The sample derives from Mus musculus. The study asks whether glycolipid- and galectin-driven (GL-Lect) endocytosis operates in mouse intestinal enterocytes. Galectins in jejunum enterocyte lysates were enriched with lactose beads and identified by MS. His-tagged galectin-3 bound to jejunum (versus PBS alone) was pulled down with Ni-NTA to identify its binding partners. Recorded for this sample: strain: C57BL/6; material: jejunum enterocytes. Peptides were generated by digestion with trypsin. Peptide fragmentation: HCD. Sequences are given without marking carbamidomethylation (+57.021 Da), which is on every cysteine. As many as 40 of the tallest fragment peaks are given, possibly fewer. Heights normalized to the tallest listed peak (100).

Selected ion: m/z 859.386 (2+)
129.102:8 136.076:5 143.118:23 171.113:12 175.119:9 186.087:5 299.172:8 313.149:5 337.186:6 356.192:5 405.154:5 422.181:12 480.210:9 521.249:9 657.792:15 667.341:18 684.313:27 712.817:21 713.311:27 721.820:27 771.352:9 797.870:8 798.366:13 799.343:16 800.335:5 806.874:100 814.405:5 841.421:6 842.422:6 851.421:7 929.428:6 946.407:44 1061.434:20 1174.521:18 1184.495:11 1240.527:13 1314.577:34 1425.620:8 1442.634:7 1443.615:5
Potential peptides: no confident match